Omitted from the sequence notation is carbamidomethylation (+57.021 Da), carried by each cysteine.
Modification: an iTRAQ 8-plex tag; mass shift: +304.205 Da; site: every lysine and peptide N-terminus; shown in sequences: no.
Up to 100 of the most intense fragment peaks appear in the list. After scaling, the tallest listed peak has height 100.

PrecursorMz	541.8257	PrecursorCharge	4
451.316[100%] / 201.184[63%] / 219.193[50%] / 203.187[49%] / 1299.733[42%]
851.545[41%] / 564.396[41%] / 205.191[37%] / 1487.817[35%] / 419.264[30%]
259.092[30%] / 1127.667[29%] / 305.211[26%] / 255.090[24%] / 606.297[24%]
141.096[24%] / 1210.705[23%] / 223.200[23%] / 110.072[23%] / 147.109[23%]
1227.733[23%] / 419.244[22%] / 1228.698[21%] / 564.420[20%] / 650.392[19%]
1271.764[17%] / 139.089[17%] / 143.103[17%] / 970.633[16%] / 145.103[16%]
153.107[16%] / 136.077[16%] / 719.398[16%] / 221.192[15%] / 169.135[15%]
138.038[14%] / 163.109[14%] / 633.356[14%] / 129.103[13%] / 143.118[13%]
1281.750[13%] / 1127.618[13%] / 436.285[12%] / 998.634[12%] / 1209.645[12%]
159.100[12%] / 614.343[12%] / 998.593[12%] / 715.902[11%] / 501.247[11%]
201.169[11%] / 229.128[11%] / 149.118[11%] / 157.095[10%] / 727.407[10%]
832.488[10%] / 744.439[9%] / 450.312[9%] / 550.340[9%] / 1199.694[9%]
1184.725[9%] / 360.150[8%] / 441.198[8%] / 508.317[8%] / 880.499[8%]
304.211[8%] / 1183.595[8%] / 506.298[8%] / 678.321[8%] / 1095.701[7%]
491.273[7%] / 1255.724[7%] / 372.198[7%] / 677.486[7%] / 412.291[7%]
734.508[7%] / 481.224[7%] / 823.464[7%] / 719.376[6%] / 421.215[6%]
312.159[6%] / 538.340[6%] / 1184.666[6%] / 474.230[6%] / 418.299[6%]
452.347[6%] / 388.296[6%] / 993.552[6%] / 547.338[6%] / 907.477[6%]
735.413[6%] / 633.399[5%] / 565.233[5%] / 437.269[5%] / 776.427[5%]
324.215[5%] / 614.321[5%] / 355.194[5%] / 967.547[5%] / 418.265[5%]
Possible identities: {"NKFETAMGILK": "99%"}
PTMs: only the fixed ones; Molecular formula: C77[13C]21H166N23[15N]3O25S; Matched intensity: 30%; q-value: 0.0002; Organism: Arachis hypogaea; Neutral mass: 2163.274 Da; Residues the ladder does not order: none
Fragment assignments:
- y1+, 451.316
- b6+, 1299.733
- b2+, 851.545
- y2+, 564.396
- b8+, 1487.817
- b4+, 1127.667
- whole tag, 305.211
- b5-H2O+, 1210.705
- b5+, 1228.698
- b6++, 650.392
- a6+, 1271.764
- a3+, 970.633
- b6-H2O+, 1281.750
- b3+, 998.634
- b7++, 715.902
- y3+, 677.486
- y4+, 734.508
- b8-H2O++, 735.413
- y10++++, 437.269

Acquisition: Taxon: Arachis hypogaea. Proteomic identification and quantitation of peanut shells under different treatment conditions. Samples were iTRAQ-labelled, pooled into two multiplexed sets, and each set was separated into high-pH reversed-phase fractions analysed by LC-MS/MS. Sample details: run type: fraction series; material: shell; extract: high-pH reversed-phase peptide fraction; itraq channels: mixed treatment conditions. The protein sample was treated with trypsin for digestion. MS/MS acquired on TripleTOF 5600.